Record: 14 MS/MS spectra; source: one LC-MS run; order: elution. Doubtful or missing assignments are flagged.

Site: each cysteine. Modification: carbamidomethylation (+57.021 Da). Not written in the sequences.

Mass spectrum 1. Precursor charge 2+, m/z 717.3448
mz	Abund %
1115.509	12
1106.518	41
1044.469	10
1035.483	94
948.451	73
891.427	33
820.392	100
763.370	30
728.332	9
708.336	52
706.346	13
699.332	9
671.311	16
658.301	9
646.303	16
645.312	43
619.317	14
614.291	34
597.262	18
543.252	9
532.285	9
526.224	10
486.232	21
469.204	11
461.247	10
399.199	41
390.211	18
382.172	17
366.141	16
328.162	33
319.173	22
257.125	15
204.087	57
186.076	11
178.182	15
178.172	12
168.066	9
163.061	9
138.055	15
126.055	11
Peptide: AANAASGAGGSSAAAGSR - fairly confident, 90%
Peak annotations: {"y10": 820.392, "y13": 1035.483, "y12": 948.451, "precursor-H2O^2": 708.336, "b5": 399.199, "y14": 1106.518, "b8": 614.291, "y11": 891.427, "b4": 328.162, "y9": 763.370, "y3": 319.173, "b6": 486.232, "b8-NH3": 597.262, "y4": 390.211, "b5-NH3": 382.172, "y16^2": 646.303, "b9": 671.311, "b3": 257.125, "y7": 619.317, "y8": 706.346, "b15": 1115.509, "b6-NH3": 469.204, "b7-NH3": 526.224, "y5": 461.247, "b14": 1044.469, "b7": 543.252, "y6": 532.285, "b10": 728.332}

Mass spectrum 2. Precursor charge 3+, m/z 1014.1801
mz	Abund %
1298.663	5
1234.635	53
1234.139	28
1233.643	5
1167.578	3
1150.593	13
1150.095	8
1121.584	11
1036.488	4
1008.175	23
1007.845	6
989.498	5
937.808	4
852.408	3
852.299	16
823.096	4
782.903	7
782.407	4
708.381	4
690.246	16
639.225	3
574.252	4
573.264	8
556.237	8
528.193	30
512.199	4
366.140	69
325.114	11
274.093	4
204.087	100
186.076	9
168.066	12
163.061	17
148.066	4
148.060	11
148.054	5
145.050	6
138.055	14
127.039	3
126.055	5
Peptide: QTSQQ[Deamidated]PAGPPAQQRPPPQ[Deamidated]GGPPQPGPGPQR - doubtful, 10%; or QTSQQ[Deamidated]PAGPPAQQRPPPQGGPPQ[Deamidated]PGPGPQR - doubtful, 5%; or QTSQQ[Deamidated]PAGPPAQQ[Deamidated]RPPPQGGPPQPGPGPQR - doubtful, 5%; or QTSQQ[Deamidated]PAGPPAQ[Deamidated]QRPPPQGGPPQPGPGPQR - doubtful, 5%
These differ only in where the modification sits.
Peak annotations for the first candidate: {"y25^2 13C": 1234.635, "y25^2": 1234.139, "precursor-H2O^3": 1008.175, "y23^2 13C": 1150.593, "y22^2": 1121.584, "b5-H2O": 556.237, "y23^2": 1150.095, "y16^2": 782.903, "y26^2": 1298.663, "b5": 574.252, "y7": 708.381, "y28^3": 937.808}

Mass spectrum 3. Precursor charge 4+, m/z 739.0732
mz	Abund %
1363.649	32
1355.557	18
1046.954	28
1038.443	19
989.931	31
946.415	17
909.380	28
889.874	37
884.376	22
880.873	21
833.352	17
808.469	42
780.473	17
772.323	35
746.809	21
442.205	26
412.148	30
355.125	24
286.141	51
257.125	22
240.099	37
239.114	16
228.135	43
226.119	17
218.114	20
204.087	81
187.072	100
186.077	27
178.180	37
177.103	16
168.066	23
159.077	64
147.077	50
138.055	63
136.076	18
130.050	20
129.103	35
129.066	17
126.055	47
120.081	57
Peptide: DAVQQDGFNSLNTAHTTEN[Deamidated]HGTGN[Deamidated]HSAQ - leaning, 80%
Peak annotations: {"b2": 187.072, "a2": 159.077, "imm(F)": 120.081, "b3": 286.141, "y1": 147.077, "int(VQ)": 228.135, "y17^2": 889.874, "y8": 772.323, "y19^2": 989.931, "y20^2": 1046.954, "y9": 909.380, "y4": 442.205, "int(QQ)": 257.125, "y14^2": 746.809, "y17-H2O^2": 880.873, "y2": 218.114, "y1-NH3": 130.050, "y20-NH3^2": 1038.443, "y13": 1355.557, "y18^2": 946.415, "y1-H2O": 129.066, "int(HT)": 239.114}

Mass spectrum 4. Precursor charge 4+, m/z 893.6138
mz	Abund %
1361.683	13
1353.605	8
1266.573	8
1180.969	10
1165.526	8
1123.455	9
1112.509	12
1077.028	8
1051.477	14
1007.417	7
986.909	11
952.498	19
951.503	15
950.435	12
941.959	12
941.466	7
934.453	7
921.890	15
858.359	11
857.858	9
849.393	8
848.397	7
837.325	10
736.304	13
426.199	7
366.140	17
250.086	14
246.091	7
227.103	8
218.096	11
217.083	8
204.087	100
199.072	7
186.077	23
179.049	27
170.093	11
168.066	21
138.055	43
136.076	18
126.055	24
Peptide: NMYSGGENVQMNGDTPHDGGHGGGGHGDCEELQ[Deamidated]R at M+1 - doubtful, 30%; or NMYSGGENVQMN[Deamidated]GDTPHDGGHGGGGHGDCEELQ[Deamidated]R - doubtful, 25%
Peak annotations for the first candidate: {"imm(Y)": 136.076, "y19^2": 986.909, "a2": 218.096, "y22^2": 1123.455, "y8": 1007.417, "b2": 246.091}

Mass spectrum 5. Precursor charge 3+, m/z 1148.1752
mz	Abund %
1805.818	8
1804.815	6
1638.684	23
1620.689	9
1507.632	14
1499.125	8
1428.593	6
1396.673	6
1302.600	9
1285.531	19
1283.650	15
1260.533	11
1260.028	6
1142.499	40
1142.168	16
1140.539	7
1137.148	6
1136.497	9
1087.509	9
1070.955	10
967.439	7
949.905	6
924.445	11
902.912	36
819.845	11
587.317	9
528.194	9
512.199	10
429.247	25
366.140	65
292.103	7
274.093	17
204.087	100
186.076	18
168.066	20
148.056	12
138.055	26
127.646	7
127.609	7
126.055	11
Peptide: ASYSSGYQSHQGQQQ[Deamidated]PYNQSQYSSYGTPQGK - doubtful, 35%; or ASYSSGYQSHQGQQ[Deamidated]QPYNQSQYSSYGTPQGK - doubtful, 15%; or ASYSSGYQSHQGQ[Deamidated]QQPYNQSQYSSYGTPQGK - doubtful, 15%; or ASYSSGYQSHQ[Deamidated]GQQQPYNQSQYSSYGTPQGK - doubtful, 15%
These differ only in where the modification sits.
Peak annotations for the first candidate: {"precursor-NH3^3": 1142.499, "y16^2": 902.912, "y4": 429.247, "b15": 1638.684, "precursor-H2O^3": 1142.168, "b27^2": 1507.632, "b15^2": 819.845, "y9": 924.445, "b22^2 13C": 1260.533, "b19^2": 1070.955, "y6": 587.317, "y12": 1302.600, "y10": 1087.509, "y16 13C": 1805.818, "b27-NH3^2": 1499.125, "y17^2": 967.439, "y16": 1804.815, "b22^2": 1260.028, "b25^2": 1428.593, "b17^2": 949.905}

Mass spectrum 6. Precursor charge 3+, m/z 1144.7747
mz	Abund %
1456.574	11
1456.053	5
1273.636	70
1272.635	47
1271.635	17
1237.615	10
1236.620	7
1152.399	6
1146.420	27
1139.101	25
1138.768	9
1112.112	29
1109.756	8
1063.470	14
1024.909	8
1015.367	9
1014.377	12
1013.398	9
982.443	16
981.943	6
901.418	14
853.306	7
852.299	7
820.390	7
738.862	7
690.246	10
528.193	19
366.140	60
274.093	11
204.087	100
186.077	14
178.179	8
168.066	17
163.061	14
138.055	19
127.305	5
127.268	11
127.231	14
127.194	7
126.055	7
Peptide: unidentified

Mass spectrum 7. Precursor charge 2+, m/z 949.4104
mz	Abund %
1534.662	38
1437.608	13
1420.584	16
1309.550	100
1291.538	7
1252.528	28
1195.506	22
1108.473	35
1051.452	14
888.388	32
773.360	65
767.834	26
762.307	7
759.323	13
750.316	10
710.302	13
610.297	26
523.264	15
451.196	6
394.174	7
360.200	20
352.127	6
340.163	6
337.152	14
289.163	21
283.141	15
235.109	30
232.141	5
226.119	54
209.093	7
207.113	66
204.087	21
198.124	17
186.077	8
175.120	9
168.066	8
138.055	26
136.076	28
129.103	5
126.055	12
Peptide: LDGTM[Oxidation]CDRIHYCAGGR - tentative, 45%
Peak annotations: {"imm(Y)": 136.076, "y3": 289.163, "y4": 360.200, "y1": 175.120, "y2": 232.141}

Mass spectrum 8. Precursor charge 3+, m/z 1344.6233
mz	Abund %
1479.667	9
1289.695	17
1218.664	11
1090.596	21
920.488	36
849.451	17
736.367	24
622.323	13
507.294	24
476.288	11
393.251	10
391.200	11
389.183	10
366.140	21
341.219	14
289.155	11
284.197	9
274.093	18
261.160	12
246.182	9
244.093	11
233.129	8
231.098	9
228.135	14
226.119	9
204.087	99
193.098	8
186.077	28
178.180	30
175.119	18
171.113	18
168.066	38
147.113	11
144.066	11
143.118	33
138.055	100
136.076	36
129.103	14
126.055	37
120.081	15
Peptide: no peptide assigned

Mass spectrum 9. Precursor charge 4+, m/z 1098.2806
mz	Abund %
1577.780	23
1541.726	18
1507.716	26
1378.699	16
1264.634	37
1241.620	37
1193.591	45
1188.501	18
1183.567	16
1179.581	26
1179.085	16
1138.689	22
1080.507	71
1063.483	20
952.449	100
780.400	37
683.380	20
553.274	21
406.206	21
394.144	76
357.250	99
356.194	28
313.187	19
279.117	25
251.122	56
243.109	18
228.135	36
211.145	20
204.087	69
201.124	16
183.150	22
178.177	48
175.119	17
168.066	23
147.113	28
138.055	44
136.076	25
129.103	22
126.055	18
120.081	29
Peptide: MFDVTEGALGTVSPTHNFEPPHYDGIEALAIQGDNLFSGSR - fairly confident, 90%
Peak annotations: {"y9": 952.449, "b3": 394.144, "y10": 1080.507, "a2": 251.122, "y11": 1193.591, "y7": 780.400, "y12": 1264.634, "int(NL)": 228.135, "imm(F)": 120.081, "y22^2 13C": 1179.581, "imm(Y)": 136.076, "b2": 279.117, "y15": 1577.780, "y5": 553.274, "y4": 406.206, "y10-NH3": 1063.483, "int(AIQ)": 313.187, "y28^2": 1541.726, "y1": 175.119, "y22^2": 1179.085, "int(VT)": 201.124}

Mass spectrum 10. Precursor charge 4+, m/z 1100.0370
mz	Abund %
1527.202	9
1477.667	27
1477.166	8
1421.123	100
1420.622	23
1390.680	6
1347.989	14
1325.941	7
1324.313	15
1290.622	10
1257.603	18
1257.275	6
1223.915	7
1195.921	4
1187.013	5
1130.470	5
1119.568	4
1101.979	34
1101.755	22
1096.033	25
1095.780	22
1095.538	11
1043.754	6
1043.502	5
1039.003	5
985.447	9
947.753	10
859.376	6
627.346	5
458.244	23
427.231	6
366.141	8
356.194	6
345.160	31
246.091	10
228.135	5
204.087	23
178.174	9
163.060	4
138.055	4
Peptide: LNQATVTSNRPGLFYGQ[Deamidated]CSEICGSN[Deamidated]HSFMPIVLEMVPLK - doubtful, 10%; or LNQATVTSN[Deamidated]RPGLFYGQ[Deamidated]CSEICGSNHSFMPIVLEMVPLK - doubtful, 10%; or LNQATVTSN[Deamidated]RPGLFYGQCSEICGSN[Deamidated]HSFMPIVLEMVPLK - doubtful, 10%; or LNQATVTSNRPGLFYGQCSEICGSN[Deamidated]HSFMPIVLEMVPLK at M+1 - doubtful, 10%
Peak annotations for the first candidate: {"precursor-NH3^4 13C": 1096.033, "precursor-NH3^4": 1095.780, "y33^3": 1257.603, "y35^3": 1324.313, "y36^3": 1347.989, "precursor-H2O^4": 1095.538, "y34^3": 1290.622, "y32^3": 1223.915, "b4": 427.231, "b3": 356.194, "y37^3": 1390.680, "b6": 627.346, "b2": 228.135}

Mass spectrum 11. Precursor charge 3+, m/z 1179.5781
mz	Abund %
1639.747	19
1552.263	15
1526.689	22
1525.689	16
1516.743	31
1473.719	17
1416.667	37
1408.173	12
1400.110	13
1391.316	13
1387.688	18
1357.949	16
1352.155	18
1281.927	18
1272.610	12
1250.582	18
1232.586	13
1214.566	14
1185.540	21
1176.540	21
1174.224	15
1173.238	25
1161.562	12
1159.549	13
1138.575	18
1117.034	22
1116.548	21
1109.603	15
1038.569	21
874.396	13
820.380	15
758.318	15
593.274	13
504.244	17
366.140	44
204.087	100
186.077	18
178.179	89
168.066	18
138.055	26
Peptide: GDFLASLEN[Deamidated]DIKPAFGTNQEDYASYIMNGIIK at M+1 - tentative, 60%; or GDFLASLENDIKPAFGTN[Deamidated]QEDYASYIMNGIIK at M+1 - doubtful, 25%
Peak annotations for the first candidate: {"y25^2": 1416.667, "y13": 1516.743, "precursor-H2O^3": 1173.238, "y20^2": 1116.548, "b11": 1176.540, "y9": 1038.569, "y12": 1387.688, "y24^2": 1352.155, "b5": 504.244, "y28^2": 1552.263, "y10": 1109.603, "y25-NH3^2": 1408.173}

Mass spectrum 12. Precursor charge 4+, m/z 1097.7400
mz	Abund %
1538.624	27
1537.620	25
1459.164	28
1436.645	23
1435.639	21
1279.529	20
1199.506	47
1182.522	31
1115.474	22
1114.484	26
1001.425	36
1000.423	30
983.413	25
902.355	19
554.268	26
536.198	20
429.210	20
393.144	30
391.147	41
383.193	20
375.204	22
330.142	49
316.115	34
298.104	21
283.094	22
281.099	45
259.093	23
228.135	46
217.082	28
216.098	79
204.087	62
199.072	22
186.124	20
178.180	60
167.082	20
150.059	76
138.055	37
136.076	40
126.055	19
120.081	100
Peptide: SQNVSMESEVYDTPEN[Deamidated]IVHGSGSQLFDHVAECLGDFMEK at M+1 - tentative, 60%
Peak annotations: {"imm(F)": 120.081, "b2": 216.098, "b3": 330.142, "y10": 1199.506, "imm(Y)": 136.076, "y21^2": 1182.522, "y26^2": 1459.164, "y4": 554.268, "y12 13C": 1436.645, "b2-NH3": 199.072, "y12": 1435.639, "b4": 429.210}

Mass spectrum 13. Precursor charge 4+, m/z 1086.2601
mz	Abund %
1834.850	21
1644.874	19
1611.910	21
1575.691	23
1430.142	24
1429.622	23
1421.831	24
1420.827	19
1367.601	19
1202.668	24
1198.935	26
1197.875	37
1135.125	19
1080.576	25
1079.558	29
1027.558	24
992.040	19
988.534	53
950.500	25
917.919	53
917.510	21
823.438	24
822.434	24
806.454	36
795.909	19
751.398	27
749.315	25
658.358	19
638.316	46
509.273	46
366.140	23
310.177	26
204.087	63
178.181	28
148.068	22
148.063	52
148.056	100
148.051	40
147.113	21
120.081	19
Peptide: VSLSATDCYIVHEIYSGENAQDQFEYELEQALEAQYK at M+1 - tentative, 55%
Peak annotations: {"y4": 509.273, "y5": 638.316, "y6": 751.398, "y2": 310.177, "y8": 950.500, "y7 13C": 823.438, "y7": 822.434, "y1": 147.113, "imm(F)": 120.081}

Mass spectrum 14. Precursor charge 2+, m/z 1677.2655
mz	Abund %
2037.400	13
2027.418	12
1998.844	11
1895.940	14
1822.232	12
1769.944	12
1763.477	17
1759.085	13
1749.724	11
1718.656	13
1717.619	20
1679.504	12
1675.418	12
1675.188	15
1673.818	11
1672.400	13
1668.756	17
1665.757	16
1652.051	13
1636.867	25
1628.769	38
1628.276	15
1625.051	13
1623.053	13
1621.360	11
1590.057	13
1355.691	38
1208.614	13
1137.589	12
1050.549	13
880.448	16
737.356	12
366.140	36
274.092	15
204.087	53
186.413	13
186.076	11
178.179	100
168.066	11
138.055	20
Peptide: T[Phospho]TTSEELEDMLESGNPAIFASGIIMDSSISK - doubtful, 20%; or TTTSEELEDMLES[Phospho]GNPAIFASGIIMDSSISK - doubtful, 20%; or TTTS[Phospho]EELEDMLESGNPAIFASGIIMDSSISK - doubtful, 5%
These differ only in where the modification sits.
Peak annotations for the first candidate: {"y13": 1355.691, "precursor-H3PO4^2 13C": 1628.769, "y16": 1636.867, "b15": 1717.619, "precursor-NH3^2": 1668.756, "y8": 880.448, "precursor-H3PO4^2": 1628.276, "y10": 1050.549, "y12": 1208.614, "y11": 1137.589, "b18": 1998.844}

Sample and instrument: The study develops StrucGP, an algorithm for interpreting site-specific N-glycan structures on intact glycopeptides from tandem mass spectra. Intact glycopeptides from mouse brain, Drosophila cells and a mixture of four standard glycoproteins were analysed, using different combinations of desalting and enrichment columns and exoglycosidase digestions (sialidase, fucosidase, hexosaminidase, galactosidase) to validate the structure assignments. Proteins reduced (DTT), alkylated (iodoacetamide), trypsin digested twice, desalted on C18/HLB; intact glycopeptides enriched by Oasis MAX and/or ZIC-HILIC in different orders; some treated with exoglycosidases; LC-MS/MS on Orbitrap Fusion Lumos with stepped collision energy. Sample details: organism: Mus musculus; material: brain; treatment: untreated; extract: MAX glycopeptide enrichment. The digest was prepared with trypsin. Recorded with HCD fragmentation (instrument: Orbitrap Fusion Lumos).